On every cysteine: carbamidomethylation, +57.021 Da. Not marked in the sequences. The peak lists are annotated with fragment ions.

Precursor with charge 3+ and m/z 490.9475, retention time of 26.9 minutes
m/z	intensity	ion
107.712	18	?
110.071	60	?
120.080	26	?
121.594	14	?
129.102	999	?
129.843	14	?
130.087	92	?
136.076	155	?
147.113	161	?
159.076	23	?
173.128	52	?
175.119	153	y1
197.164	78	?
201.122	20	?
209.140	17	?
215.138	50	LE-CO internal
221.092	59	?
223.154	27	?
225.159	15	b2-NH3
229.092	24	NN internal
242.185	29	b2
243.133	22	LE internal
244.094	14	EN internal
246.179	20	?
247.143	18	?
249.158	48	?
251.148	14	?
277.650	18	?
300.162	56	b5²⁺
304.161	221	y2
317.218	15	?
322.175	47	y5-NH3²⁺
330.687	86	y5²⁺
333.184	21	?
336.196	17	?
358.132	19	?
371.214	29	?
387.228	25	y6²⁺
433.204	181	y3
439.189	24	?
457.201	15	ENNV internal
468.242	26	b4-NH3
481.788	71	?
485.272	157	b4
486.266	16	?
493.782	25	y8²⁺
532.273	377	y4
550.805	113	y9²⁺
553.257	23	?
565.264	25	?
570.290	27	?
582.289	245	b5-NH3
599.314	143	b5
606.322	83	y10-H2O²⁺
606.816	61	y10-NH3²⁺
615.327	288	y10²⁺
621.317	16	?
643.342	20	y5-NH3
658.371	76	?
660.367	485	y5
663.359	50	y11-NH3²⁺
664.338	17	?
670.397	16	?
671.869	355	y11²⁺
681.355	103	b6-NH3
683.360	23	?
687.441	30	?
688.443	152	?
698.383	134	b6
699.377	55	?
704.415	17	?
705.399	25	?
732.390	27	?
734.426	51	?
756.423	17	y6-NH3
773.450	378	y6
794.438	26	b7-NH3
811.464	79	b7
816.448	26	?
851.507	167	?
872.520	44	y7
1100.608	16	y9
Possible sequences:
1) KLENNVLKVEER	0.99
Formula: C63H111N19O21; Calculated mass: 1469.8202 Da; Mass error: +0.3 ppm; Share of listed intensity explained: 59%; Measured neutral mass: 1469.821 Da; Order not fixed by the main ion series: none

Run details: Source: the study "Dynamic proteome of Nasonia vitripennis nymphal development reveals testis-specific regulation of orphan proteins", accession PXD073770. The specimen is from Nasonia vitripennis. Proteolysis was carried out with trypsin. For these measurements the instrument was Q Exactive HF.